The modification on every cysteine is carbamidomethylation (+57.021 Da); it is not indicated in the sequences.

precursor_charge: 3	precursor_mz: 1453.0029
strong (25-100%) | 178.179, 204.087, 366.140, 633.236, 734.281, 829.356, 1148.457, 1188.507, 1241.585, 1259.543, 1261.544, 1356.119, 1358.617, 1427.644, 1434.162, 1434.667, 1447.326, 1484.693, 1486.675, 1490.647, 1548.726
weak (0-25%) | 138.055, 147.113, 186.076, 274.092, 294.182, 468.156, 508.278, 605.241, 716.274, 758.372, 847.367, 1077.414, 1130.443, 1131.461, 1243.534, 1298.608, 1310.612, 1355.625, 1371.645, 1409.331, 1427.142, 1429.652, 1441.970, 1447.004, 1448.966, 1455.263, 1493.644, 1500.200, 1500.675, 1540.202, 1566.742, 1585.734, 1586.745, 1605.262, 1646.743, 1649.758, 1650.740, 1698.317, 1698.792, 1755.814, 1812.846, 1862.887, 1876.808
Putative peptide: (pyro)-QIADFM(ox)ASTSHAVFPTSSMNFSMM(ox)TPINDLHTADSLNLAK (speculative, 15%); else (pyro)-QIADFM(ox)ASTSHAVFPTSSMNFSM(ox)MTPINDLHTADSLNLAK (speculative, 10%); else (pyro)-QIADFM(ox)ASTSHAVFPTSSM(ox)NFSMMTPINDLHTADSLNLAK (speculative, 10%); else (pyro)-QIADFMASTSH(ox)AVFPTSSMNFSMM(ox)TPINDLHTADSLNLAK (speculative, 5%); else another sequence or form (tentative, 60%)
Neutral mass: 4355.987 Da
Identified fragments for the first candidate: 147.11 [y1], 1188.51 [b11], 1259.54 [b12], 1358.62 [b13], 1447.00 [precursor-H2O 3+], 1447.33 [precursor-NH3 3+], 1500.20 [y27 2+], 1585.73 [b15-NH3], 1586.75 [b15-NH3 isotope]

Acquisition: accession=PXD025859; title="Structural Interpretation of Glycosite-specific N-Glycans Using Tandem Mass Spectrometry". Proteins reduced (DTT), alkylated (iodoacetamide), trypsin digested twice, desalted on C18/HLB; intact glycopeptides enriched by Oasis MAX and/or ZIC-HILIC in different orders; some treated with exoglycosidases; LC-MS/MS on Orbitrap Fusion Lumos with stepped collision energy. Experimental condition: organism: Mus musculus; material: brain; treatment: untreated; extract: MAX glycopeptide enrichment. The proteins had been digested by trypsin. The fragmentation method was HCD, and the measurements were made on Orbitrap Fusion Lumos.